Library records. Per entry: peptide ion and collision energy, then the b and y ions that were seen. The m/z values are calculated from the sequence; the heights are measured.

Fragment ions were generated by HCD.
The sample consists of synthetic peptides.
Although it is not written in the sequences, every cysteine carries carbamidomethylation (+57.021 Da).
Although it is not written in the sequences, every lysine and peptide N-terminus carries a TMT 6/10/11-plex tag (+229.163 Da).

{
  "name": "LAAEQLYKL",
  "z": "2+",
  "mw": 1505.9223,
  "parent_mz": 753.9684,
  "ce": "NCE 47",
  "mz": [343.25,414.29,485.33,489.36,614.37,652.42,742.43,765.51,855.51,893.57,1018.58,1022.61,1093.65,1164.68],
  "intensity": [100,85,50,29,59,22,48,8,13,2,3,2,2,2],
  "ann": ["b1+","b2+","b3+","y2+","b4+","y3+","b5+","y4+","b6+","y5+","b7+","y6+","y7+","y8+"]
}

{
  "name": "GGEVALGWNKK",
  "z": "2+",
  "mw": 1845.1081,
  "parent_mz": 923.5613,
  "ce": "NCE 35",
  "mz": [287.19,344.21,376.28,473.26,545.84,572.32,602.38,637.90,643.36,687.44,733.53,735.93,756.45,780.47,813.47,847.58,999.55,1033.66,1090.68,1113.59,1203.76,1274.80,1373.87],
  "intensity": [15,15,39,100,13,71,9,10,93,8,26,11,39,5,27,30,9,13,40,8,17,17,5],
  "ann": ["b1+","b2+","y1+","b3+","y5++","b4+","y6++","y7++","b5+","y8++","y2+","b10++","b6+","y10++","b7+","y3+","b8+","y4+","y5+","b9+","y6+","y7+","y8+"]
}

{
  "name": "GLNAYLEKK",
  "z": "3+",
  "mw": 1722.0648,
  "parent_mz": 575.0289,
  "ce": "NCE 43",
  "mz": [287.19,367.27,376.28,400.28,431.79,488.33,514.32,569.87,585.36,605.38,662.41,674.41,718.95,733.53,748.42,861.50,862.58,975.66,990.55,1138.72],
  "intensity": [84,29,95,50,12,18,99,20,100,17,24,10,7,16,77,30,17,18,27,9],
  "ann": ["b1+","y2++","y1+","b2+","y3++","y4++","b3+","y5++","b4+","y6++","y7++","b8++","y8++","y2+","b5+","b6+","y3+","y4+","b7+","y5+"]
}

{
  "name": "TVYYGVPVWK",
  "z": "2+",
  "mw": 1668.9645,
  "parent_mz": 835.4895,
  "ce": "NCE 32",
  "mz": [331.22,376.28,430.29,562.36,593.35,661.42,756.41,758.48,813.43,857.54,912.50,914.57,1077.63,1108.62,1240.69,1294.70,1339.76],
  "intensity": [36,36,42,34,33,3,19,100,36,6,44,17,10,6,9,2,4],
  "ann": ["b1+","y1+","b2+","y2+","b3+","y3+","b4+","y4+","b5+","y5+","b6+","y6+","y7+","b8+","y8+","b9+","y9+"]
}

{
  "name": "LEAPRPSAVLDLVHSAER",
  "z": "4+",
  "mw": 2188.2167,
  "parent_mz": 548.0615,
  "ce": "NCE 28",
  "mz": [175.12,300.15,349.68,375.20,398.75,406.22,462.23,472.30,526.31,543.33,573.32,575.84,576.67,599.29,605.68,632.38,672.38,689.90,697.38,698.36,746.44,795.97,796.49],
  "intensity": [6,56,8,6,8,22,34,8,6,4,10,20,20,50,6,6,6,100,6,8,60,50,34],
  "ann": ["y1+","y5++","y6++","y3+","b5++","y7++","y4+","b2+","b8++","b3+","y16+++","b9++","b14+++","y5+","b15+++","b10++","b17+++","b11++","y13++","y6+","b12++","b13++","b5+"]
}

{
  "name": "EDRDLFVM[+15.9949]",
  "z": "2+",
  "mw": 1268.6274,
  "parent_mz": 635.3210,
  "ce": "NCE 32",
  "mz": [166.05,265.12,359.21,373.19,412.19,429.73,474.24,503.26,525.27,552.80,630.34,745.37,796.40,858.45,911.43,1005.52,1104.59],
  "intensity": [32,20,7,52,3,15,22,73,3,100,2,9,6,5,3,16,8],
  "ann": ["y1+","y2+","b1+","b4++","y3+","b5++","b2+","b6++","y4+","b7++","b3+","b4+","y6+","b5+","y7+","b6+","b7+"]
}